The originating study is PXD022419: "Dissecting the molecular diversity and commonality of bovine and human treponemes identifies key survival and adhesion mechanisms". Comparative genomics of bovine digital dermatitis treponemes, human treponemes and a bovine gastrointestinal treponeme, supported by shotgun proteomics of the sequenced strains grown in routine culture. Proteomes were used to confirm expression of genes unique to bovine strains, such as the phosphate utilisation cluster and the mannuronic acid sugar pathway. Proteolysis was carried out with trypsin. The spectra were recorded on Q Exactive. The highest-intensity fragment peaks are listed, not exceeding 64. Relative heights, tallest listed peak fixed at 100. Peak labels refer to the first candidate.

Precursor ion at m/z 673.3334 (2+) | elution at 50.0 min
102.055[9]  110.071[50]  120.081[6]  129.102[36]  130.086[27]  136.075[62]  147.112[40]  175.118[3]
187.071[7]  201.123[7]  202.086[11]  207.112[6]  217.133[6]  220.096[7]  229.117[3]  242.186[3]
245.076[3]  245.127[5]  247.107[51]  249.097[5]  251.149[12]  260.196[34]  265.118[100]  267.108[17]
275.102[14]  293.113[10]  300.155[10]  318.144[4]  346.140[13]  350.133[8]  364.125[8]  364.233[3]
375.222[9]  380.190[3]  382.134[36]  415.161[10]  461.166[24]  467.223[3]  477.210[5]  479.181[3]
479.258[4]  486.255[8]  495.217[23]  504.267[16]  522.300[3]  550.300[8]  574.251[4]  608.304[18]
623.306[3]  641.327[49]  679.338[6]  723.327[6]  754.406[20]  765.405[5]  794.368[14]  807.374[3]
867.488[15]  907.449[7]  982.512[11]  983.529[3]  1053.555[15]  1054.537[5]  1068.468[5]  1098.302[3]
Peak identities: y1 147.112; y2 260.196; y3 375.222; y4 504.267; y5 641.327; y6 754.406; y7 867.488; y8 982.512; y9 1053.555; b2 293.113; b4 479.181; y1-18 129.102; y1-17 130.086; y2-18 242.186; y4-18 486.255; y5-18 623.306; b2-18 275.102; b3-18 346.140; b4-18 461.166; b5-18 574.251; b9-18 1068.468; a1 102.055; a2 265.118; internal-AD 187.071; internal-DL-28 201.123; internal-DL 229.117; internal-ED 245.076; internal-HE-18 249.097; internal-LH 251.149; internal-HE 267.108; internal-ADL 300.155; internal-YAD 350.133; internal-HED-18 364.125; internal-LLH 364.233; internal-LHE 380.190; internal-HED 382.134; internal-DLLH 479.258; internal-LHED 495.217; Imm-H 110.071; Imm-Y 136.075
Peptide: EYADLLHEDLK
Probability: 0.99
Competing matches: nothing close
Protein: Small ribosomal subunit protein uS3 (rpsC, A0AA87NNQ9)
Residues: 28-38
Precursor neutral mass: 1344.652 Da
Residues the ladder does not order: E1-Y2